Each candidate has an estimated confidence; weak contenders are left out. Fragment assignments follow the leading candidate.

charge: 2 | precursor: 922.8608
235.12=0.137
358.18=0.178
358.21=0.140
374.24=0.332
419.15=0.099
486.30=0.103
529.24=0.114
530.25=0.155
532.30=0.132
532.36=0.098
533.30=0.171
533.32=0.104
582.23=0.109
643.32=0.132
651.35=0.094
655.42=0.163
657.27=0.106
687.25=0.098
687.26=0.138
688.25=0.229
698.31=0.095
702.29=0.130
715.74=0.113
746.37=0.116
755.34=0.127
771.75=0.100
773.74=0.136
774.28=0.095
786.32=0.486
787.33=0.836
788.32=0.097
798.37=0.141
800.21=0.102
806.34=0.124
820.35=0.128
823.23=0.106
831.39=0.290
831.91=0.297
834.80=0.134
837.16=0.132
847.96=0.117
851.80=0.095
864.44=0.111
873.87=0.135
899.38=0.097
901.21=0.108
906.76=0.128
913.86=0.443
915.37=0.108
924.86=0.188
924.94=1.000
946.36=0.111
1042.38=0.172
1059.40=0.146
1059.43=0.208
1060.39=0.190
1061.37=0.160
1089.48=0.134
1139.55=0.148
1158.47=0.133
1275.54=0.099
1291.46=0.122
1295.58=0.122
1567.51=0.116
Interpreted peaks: 235.12: b2, 374.24: y3, 532.30: y5, 687.25: b5, 786.32: b6, 899.38: y8, 913.86: precursor-18^2, 946.36: b7, 1042.38: y9-17, 1059.40: y9, 1158.47: y10, 1567.51: b13-18
ID: HPEC(+57.02)YVC(+57.02)TDC(+47.98)GTNLK, 40%; alternatively something else, 60%

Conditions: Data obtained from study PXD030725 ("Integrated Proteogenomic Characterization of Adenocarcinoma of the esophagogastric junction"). Source species: Homo sapiens. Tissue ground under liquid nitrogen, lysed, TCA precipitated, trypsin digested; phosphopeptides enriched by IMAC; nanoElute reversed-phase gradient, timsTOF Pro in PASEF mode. Digestion: trypsin.